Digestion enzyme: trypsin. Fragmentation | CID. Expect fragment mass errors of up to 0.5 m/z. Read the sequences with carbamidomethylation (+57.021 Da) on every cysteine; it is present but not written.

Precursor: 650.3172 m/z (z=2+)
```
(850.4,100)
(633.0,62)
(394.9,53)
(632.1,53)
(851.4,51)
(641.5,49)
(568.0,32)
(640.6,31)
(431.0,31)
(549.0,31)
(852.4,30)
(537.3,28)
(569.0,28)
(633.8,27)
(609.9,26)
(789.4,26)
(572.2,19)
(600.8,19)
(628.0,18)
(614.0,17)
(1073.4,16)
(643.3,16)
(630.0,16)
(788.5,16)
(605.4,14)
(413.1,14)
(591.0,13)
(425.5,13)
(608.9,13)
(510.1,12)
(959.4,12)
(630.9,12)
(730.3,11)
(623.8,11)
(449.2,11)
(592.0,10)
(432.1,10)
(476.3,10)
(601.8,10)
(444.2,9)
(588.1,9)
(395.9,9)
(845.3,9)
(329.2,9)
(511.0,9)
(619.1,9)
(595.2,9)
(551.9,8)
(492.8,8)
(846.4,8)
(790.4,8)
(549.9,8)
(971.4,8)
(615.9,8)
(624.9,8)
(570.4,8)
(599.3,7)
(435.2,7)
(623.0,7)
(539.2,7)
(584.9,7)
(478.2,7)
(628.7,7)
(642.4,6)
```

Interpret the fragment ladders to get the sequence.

A neutral mass of 1298.620 Da follows from the precursor at m/z 650.3172 with charge 2+.

Beginning at water plus a proton (19.018), read the y ions from the C-terminus:
y(n) 329.2: +310.2 = a gap that could be F + Y, or M(+15.99) + Y
y(n) 444.2: +115.0 = D
y(n) 572.2: +128.0 = a gap that could be K/Q, or A + G
y(n) 643.3: +71.1 = A
y(n) 730.3: +87.0 = S
y(n) 845.3: +115.0 = D
y(n) 959.4: +114.1 = N
y(n) 1073.4: +114.0 = N
From the final y ion to the whole peptide (MH+): 226.2 = a gap that could be E + P, or L/I + L/I

b-ion ladder, read starting at the N-terminus, from a single proton (1.007):
b(n) 570.4: +569.4 = residues left unassigned
b(n) 971.4: +401.0 = residues left unassigned
Remaining mass between the last b ion and MH+ - H2O: 310.2 = a gap that could be F + Y, or M(+15.99) + Y

The steps fix <gap 226.2>NNDSA<gap 128.0>D<gap 310.2>, where a mass stands for residues that they leave open.

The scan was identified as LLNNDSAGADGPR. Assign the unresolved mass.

226.2 = LL (calculated 226.168)
128.0 = GA (calculated 128.059)
310.2 = GPR (calculated 310.175)
Total: 1298.621 Da calculated, 1298.620 Da from the precursor.

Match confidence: confident
Matched peaks: 329.2: y3 | 444.2: y4 | 572.2: y6 | 643.3: y7 | 730.3: y8 | 845.3: y9 | 959.4: y10 | 1073.4: y11 | 537.3: y11++ | 570.4: b5 | 971.4: b10 | 584.9: y12-H2O++ | 641.5: p-H2O++